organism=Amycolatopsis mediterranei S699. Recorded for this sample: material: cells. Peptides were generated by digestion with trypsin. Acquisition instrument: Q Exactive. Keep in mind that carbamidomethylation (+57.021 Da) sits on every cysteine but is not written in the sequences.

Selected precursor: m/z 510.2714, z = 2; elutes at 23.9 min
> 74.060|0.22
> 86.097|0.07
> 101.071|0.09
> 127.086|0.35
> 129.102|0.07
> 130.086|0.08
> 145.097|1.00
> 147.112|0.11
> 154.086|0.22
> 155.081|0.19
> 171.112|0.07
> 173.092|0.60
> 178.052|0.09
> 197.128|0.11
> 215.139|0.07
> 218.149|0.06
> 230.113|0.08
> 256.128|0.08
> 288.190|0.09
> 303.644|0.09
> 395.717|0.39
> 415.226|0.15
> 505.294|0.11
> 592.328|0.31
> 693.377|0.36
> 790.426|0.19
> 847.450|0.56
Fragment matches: y1 147.112; y2 218.149; y5 505.294; y6 592.328; y7 693.377; y8 790.426; y8 2+ 395.717; y9 847.450; b2 173.092; b3 230.113; y1-H2O 129.102; y1-NH3 130.086; y9-H2O 2+ 415.226; b2-H2O 155.081; a1 74.060; a2 145.097; GPT internal 256.128; Imm-L/I 86.097
Putative peptide: TAGPTSSSLAK 99%
Mods: none; Bonds covered: 7 of 10; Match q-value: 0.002; Protein: Secreted protein (RAM_03835, A0A9R0NRF1); Residues: 61-71; Precursor neutral mass: 1018.528 Da